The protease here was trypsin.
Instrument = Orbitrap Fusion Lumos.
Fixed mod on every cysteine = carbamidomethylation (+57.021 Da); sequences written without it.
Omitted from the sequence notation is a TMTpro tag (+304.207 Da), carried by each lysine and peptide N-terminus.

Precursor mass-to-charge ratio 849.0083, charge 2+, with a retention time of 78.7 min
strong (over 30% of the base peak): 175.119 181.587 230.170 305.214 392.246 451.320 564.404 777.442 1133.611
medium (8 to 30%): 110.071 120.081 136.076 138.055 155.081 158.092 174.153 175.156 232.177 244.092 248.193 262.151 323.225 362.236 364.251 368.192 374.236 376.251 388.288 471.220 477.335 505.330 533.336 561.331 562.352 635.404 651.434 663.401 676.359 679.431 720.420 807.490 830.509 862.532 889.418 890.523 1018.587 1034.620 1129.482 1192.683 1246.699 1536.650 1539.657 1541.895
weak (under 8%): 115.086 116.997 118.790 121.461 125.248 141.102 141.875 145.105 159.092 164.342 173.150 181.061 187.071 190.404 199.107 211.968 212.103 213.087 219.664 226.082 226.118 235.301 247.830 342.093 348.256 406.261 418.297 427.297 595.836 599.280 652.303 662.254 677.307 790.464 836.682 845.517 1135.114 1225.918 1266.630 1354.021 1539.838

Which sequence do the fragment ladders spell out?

Precursor m/z = 849.0083, charge = 2+, neutral mass = 1696.002 Da.

Starting from water plus a proton (19.018), the y series reads from the C-terminus:
y1 451.320: +432.302 = K(+304.21)
y2 564.404: +113.084 = L/I
y3 679.431: +115.027 = D
y4 807.490: +128.059 = Q
y 1034.620: +227.130 = tentatively A + R, or L/I + N, or Q + V, order unknown
y 1192.683: +158.063 = tentatively A + S, or G + T, order unknown
Mass difference, last y ion to MH+: 504.33 = tentatively L/I + S, or T + V, after taking off the terminal +304.21, order unknown

b series read N-terminus first; origin at a proton (1.007):
b1 392.246: +391.239 = S with the terminal +304.21
b2 505.330: +113.084 = L/I
b3 562.352: +57.022 = G
b4 663.401: +101.049 = T
b5 720.420: +57.019 = G
b6 777.442: +57.022 = G
b7 890.523: +113.081 = L/I
b8 1018.587: +128.064 = Q
b9 1133.611: +115.024 = D
b10 1246.699: +113.088 = L/I
Last b ion to MH+ minus water: 432.30 = K(+304.21)

Spectrum assigned to SIGTGGIQDLK (calc. 1696.002 Da). The steps do not tell L from I, so the letters chosen there are not shown by the ladders.

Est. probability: 99%
Ion assignments: 451.32 (y1); 564.40 (y2); 679.43 (y3); 807.49 (y4); 1034.62 (y7); 1192.68 (y9); 392.25 (b1); 505.33 (b2); 562.35 (b3); 663.40 (b4); 720.42 (b5); 777.44 (b6); 890.52 (b7); 1018.59 (b8); 1133.61 (b9); 1246.70 (b10); 790.46 (y4-NH3); 364.25 (a1); 477.34 (a2); 635.40 (a4); 862.53 (a7); 305.21 (whole tag)